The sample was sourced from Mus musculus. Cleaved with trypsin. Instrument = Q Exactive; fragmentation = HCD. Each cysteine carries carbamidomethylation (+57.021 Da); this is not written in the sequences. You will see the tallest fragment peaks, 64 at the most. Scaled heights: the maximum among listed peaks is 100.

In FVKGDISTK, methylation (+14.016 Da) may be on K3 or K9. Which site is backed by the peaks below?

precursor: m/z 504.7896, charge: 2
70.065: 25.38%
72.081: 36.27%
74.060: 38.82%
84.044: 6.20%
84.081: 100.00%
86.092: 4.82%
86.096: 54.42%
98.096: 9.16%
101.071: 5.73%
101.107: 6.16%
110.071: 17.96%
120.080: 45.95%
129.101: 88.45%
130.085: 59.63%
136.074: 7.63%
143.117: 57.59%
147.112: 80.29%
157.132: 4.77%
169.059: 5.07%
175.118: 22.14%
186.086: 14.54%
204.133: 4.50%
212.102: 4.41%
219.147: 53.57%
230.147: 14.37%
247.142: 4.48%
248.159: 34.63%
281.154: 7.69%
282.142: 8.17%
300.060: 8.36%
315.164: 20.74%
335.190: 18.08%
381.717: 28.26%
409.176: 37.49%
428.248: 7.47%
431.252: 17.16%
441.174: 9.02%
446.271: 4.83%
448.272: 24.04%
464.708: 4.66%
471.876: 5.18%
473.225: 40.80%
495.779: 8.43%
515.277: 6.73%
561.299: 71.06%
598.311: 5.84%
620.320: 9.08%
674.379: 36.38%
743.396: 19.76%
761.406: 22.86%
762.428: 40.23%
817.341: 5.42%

Site = K3; peptide = FVK[+14.0157]GDISTK. Placement on K3 fits y1 at 147.112, b5 at 561.299 and b6 at 674.379; placement on K9 does not.

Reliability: highly likely
Peak labels: y1 +K = 147.112, y2 +T = 248.159, y3 +S = 335.190, y4 +I = 448.272, y6 +GD = 620.320, y7 +K[+14.0157] = 762.428, y7^2 = 381.717, y8^2 +V = 431.252, b2 +FV = 247.142, b4 +K[+14.0157]G = 446.271, b5 +D = 561.299, b5^2 = 281.154, b6 +I = 674.379, b7 +S = 761.406, y1-H2O = 129.101, y1-NH3 = 130.085, y2-H2O = 230.147, b7-H2O = 743.396, a2 = 219.147, precursor-H2O^2 = 495.779, internal K[+14.0157]GD = 315.164, internal K[+14.0157]GDI = 428.248, V immonium = 72.081, T immonium = 74.060, K-NH3 immonium = 84.081, L/I immonium = 86.096, K immonium = 101.107, F immonium = 120.080